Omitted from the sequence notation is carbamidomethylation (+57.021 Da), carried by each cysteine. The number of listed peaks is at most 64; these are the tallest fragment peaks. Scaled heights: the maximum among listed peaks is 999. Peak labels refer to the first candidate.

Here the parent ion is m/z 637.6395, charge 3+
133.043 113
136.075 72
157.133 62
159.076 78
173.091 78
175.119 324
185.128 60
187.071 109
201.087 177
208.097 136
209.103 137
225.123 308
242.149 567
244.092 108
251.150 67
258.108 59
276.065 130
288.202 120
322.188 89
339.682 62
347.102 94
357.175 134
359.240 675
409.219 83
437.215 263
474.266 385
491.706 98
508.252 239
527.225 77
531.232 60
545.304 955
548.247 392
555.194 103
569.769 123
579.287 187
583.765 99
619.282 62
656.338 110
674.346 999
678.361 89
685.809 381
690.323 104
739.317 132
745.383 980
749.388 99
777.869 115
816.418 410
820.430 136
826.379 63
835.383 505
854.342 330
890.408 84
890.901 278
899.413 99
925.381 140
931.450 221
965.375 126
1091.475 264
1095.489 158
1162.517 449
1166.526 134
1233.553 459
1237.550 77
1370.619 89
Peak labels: 175.119: y(1), 288.202: y(2), 359.240: y(3), 474.266: y(4), 545.304: y(5), 674.346: y(6), 745.383: y(7), 816.418: y(8), 931.450: y(9), 1091.475: y(10), 1162.517: y(11), 1233.553: y(12), 1370.619: y(13), 685.809: y(13)++, 777.869: y(15)++, 835.383: y(16)++, 899.413: y(17)++, 242.149: b(2), 357.175: b(3), 678.361: b(6), 339.682: b(6)++, 749.388: b(7), 820.430: b(8), 1095.489: b(10), 548.247: b(10)++, 1166.526: b(11), 583.765: b(11)++, 619.282: b(12)++, 656.338: y(6)-H2O, 826.379: y(16)-H2O++, 890.408: y(17)-H2O++, 890.901: y(17)-NH3++, 225.123: b(2)-NH3, 157.133: internal AL-CO, 159.076: internal DA-CO, 173.091: internal AE-CO, 185.128: internal AL, 187.071: internal DA, 201.087: internal AE, 209.103: internal HA, 244.092: internal QD, 251.150: internal LH, 258.108: internal DAA, 276.065: internal CD, 322.188: internal ALH, 347.102: internal ACD, 437.215: internal DALH, 133.043: immonium C(cam)
Candidates, best first:
  LQDALHAACDAAEADALR (99%)
Modified residues: only the fixed ones; Molecular formula: C78H127N25O29S; Calculated mass: 1909.8952 Da; Explained intensity: 85%; Bond coverage: 16 of 17; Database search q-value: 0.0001; Source protein: Ankyrin repeat protein 1 (GL50803_0041212, A0A644EYT1); Species: Giardia intestinalis; Precursor neutral mass: 1909.897 Da

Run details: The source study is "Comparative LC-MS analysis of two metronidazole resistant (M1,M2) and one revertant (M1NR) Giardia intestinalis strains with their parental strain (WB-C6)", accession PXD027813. The sample was obtained from Giardia lamblia ATCC 50803. Protease: trypsin. Setup: Q Exactive Plus, HCD.